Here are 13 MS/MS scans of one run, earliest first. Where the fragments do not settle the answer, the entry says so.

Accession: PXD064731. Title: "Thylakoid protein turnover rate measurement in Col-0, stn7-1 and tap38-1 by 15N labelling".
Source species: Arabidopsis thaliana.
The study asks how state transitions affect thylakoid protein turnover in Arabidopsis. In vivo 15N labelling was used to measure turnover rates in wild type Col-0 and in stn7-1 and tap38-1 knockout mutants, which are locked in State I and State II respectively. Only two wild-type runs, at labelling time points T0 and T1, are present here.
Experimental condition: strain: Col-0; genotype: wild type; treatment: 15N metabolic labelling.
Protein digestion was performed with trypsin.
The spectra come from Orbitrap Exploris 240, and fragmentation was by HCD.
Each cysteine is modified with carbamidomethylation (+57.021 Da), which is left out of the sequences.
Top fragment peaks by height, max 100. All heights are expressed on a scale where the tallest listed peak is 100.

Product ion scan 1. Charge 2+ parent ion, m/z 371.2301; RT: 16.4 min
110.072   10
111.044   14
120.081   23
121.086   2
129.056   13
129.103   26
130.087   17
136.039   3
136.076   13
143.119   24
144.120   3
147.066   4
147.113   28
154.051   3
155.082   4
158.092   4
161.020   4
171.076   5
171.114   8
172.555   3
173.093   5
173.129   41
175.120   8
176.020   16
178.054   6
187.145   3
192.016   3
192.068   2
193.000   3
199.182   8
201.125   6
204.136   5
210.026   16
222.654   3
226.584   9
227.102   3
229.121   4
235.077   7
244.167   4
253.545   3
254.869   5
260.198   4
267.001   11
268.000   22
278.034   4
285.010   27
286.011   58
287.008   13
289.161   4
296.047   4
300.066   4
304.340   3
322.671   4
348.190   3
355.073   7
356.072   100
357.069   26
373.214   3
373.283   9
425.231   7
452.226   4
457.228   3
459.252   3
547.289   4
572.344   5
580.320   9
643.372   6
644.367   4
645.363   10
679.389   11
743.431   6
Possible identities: no reliable match

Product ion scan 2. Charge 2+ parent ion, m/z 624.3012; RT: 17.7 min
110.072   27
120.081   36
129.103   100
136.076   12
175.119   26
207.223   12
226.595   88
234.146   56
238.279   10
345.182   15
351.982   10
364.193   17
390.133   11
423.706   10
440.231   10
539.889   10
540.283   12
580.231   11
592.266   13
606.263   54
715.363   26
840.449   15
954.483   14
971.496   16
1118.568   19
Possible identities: unknown

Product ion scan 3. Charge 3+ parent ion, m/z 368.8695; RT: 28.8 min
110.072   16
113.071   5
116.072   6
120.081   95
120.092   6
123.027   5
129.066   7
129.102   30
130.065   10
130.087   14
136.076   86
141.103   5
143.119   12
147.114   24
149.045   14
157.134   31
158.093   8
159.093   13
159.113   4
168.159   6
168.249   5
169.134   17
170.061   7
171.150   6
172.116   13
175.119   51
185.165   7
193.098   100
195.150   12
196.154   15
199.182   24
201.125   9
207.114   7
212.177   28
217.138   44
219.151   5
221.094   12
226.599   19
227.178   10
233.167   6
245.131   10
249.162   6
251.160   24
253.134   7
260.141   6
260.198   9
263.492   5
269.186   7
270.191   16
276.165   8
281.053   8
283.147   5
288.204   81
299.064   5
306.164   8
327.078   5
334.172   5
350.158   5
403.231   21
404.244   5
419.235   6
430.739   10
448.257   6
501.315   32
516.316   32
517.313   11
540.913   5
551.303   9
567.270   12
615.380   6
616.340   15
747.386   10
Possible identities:
* MLLMDPTKR - moderate, 80%
Annotated peaks: 158.093 y1-NH3; 175.119 y1; 217.138 a2; 245.131 b2; 251.160 y4++; 430.739 y7++; 501.315 y4; 616.340 y5; 747.386 y6

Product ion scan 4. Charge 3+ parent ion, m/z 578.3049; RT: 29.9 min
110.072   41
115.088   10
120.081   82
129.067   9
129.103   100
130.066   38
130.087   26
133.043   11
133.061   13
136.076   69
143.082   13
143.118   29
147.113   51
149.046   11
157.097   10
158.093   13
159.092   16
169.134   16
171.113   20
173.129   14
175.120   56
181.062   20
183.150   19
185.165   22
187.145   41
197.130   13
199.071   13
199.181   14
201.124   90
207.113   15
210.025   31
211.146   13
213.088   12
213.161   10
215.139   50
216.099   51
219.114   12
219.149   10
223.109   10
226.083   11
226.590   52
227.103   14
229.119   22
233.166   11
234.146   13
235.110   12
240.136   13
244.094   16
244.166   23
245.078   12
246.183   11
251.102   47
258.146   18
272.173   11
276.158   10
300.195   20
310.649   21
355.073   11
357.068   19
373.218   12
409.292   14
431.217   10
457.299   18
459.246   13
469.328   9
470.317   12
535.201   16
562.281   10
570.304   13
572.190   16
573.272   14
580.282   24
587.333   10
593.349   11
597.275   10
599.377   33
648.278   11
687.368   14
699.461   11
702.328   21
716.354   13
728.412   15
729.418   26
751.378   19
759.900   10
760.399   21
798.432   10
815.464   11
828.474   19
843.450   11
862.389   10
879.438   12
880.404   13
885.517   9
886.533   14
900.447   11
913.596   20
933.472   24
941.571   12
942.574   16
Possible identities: unknown

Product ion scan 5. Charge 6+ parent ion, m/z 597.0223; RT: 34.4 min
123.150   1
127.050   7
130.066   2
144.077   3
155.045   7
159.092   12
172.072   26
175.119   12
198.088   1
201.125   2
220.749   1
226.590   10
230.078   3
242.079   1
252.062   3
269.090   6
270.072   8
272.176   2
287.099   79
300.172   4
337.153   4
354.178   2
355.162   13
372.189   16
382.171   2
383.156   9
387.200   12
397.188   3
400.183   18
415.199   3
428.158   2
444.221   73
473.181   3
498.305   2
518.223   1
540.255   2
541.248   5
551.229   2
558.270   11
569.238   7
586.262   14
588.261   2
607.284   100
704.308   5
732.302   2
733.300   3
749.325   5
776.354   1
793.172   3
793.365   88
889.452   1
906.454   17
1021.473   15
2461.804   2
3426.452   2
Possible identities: unassigned

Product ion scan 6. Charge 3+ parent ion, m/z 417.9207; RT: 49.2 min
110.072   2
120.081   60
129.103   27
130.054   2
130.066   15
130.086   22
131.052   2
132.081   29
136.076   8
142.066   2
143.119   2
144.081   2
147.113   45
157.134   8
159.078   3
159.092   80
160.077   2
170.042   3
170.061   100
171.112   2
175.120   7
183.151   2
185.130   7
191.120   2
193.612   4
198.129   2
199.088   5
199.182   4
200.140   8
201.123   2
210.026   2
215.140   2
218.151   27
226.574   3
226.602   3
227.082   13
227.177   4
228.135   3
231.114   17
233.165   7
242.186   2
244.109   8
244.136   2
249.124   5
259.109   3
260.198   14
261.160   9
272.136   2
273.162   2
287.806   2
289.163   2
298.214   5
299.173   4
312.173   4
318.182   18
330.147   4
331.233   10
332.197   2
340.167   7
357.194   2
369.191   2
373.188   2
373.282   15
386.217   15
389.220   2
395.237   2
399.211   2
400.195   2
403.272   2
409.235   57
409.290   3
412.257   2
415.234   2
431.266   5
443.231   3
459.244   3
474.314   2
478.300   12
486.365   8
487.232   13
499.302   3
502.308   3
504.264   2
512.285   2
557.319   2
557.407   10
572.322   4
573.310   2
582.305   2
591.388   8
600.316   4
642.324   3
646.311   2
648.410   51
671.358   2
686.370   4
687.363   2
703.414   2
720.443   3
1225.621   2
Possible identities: no reliable match

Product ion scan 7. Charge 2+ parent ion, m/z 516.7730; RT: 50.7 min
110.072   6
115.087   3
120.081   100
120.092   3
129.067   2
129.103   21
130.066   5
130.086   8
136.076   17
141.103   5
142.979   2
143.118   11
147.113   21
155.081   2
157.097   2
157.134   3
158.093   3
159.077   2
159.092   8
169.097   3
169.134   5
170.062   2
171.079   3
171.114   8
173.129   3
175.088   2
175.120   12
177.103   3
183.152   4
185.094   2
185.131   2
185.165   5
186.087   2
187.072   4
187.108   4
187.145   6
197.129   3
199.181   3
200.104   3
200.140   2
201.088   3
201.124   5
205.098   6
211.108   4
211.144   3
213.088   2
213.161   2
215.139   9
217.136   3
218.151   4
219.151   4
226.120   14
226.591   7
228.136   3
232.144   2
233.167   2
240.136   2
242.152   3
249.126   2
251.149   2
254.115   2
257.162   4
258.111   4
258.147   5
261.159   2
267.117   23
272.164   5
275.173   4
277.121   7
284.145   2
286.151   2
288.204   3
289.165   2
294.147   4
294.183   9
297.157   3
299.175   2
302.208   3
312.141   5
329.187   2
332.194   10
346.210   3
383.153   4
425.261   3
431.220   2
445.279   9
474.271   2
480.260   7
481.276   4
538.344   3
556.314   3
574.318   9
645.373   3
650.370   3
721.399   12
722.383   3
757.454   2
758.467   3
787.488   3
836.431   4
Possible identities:
* (pyro)-QTVFEIGQK - very high, 98%
Calculated mass: 1031.5288 Da
Annotated peaks: 120.081 imm(F); 129.103 y1-H2O; 130.086 y1-NH3; 147.113 y1; 185.094 a2; 213.088 b2; 257.162 y2-H2O; 258.147 y2-NH3; 275.173 y2; 294.147 b3-H2O; 299.175 int. IGQ; 332.194 y3; 445.279 y4; 556.314 y5-H2O; 574.318 y5

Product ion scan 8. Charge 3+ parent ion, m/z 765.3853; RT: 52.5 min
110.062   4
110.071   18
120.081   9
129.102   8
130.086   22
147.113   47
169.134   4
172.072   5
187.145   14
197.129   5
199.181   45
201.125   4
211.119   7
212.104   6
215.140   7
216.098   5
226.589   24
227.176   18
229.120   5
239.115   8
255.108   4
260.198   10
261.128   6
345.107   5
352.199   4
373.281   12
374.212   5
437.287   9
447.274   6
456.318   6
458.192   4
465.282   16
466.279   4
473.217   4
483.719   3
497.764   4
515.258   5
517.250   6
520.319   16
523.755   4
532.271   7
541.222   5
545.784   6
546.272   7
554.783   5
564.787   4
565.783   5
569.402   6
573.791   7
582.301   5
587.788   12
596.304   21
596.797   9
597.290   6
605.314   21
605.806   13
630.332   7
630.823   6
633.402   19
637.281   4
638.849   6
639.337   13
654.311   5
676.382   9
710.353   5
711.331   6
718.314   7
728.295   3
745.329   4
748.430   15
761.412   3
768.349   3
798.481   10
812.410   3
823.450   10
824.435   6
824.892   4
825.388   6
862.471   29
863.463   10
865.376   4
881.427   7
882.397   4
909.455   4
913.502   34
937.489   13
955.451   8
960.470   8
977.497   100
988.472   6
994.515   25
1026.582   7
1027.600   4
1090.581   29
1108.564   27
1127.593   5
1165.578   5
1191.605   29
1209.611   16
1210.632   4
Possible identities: unidentified

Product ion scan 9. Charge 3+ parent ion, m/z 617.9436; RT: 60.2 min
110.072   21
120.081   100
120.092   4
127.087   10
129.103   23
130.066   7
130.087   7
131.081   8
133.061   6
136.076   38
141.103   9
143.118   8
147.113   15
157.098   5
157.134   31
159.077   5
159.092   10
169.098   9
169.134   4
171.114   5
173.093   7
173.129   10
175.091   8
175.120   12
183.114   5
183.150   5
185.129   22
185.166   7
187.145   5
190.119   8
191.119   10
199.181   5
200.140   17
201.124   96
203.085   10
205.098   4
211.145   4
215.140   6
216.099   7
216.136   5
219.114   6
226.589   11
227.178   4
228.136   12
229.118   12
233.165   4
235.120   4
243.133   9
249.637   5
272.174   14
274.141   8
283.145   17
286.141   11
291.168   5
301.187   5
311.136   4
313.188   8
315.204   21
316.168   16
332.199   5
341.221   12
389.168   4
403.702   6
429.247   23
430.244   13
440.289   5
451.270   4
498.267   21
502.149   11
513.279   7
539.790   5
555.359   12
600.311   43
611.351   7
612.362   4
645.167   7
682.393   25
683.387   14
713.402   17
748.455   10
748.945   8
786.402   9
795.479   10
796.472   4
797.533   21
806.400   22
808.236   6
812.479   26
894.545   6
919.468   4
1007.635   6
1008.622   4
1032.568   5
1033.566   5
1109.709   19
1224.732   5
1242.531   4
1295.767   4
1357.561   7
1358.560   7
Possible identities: unidentified

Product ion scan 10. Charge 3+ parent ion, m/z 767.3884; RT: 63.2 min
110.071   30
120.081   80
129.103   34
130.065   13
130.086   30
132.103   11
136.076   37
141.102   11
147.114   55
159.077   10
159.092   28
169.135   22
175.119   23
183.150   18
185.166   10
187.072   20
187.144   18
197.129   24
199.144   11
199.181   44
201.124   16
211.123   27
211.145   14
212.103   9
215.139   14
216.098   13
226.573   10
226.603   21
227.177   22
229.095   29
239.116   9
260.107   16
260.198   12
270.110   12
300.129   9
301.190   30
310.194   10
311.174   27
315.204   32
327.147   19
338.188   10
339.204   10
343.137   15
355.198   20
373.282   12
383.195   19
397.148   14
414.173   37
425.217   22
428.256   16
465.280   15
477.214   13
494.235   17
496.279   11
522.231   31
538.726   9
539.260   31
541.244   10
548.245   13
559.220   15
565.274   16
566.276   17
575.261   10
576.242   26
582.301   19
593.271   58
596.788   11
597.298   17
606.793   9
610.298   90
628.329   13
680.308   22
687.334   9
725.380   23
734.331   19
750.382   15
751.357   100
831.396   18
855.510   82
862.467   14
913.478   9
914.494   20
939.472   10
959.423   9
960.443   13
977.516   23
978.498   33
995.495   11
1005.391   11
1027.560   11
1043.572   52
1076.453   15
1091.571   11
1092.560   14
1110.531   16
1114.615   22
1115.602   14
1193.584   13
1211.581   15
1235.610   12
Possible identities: no reliable match

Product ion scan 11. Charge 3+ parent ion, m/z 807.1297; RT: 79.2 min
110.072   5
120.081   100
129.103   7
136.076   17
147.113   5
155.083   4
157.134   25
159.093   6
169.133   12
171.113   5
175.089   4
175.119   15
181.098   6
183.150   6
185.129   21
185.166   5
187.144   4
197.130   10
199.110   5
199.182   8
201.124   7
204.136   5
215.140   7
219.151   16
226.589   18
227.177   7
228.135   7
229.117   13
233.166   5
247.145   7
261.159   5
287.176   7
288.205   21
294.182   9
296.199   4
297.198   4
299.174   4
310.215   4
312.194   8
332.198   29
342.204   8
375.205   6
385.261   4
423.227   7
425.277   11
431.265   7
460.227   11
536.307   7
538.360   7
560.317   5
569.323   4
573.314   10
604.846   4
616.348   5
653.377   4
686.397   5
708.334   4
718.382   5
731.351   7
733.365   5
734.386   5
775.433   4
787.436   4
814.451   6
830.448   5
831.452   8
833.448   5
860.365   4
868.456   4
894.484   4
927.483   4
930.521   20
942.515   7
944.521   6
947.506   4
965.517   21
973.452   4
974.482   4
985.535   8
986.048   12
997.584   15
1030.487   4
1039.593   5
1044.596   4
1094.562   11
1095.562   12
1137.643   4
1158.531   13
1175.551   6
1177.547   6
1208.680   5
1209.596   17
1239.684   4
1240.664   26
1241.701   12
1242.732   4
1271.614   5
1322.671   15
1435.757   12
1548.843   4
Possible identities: none found
Some peaks fit a peptide that may have been co-isolated: ALFVQPTLLLLDEPTNHLDLR/3 at m/z 806.80, with 175.119 y1; 185.129 b2; 288.205 y2; 332.198 b3; 431.265 b4; 653.377 y5; 965.517 y8; 1094.562 y9; 1322.671 y11; 1435.757 y12; 1548.843 y13

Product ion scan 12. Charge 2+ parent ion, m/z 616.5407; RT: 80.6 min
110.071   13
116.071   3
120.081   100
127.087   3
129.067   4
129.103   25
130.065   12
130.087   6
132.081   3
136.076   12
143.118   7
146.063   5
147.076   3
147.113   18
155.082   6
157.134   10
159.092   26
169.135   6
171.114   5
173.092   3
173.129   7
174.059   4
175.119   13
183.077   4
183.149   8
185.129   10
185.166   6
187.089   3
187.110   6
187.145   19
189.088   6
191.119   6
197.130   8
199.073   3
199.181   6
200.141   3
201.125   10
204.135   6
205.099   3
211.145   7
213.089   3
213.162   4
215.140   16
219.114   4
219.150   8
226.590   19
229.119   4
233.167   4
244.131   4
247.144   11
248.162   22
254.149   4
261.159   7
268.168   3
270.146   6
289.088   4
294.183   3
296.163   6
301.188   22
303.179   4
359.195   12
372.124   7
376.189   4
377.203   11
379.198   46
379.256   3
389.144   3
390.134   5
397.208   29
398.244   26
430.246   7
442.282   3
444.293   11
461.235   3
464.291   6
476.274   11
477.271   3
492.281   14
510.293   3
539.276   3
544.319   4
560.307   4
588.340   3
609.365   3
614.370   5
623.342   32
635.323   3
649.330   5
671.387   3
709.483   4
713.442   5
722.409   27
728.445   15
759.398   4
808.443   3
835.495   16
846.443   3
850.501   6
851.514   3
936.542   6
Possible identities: no reliable match

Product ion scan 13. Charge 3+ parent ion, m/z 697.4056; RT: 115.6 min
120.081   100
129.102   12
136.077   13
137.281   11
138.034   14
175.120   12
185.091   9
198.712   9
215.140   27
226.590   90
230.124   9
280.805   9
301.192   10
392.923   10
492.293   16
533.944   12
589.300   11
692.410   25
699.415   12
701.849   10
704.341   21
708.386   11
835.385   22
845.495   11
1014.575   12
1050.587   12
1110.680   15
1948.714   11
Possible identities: unidentified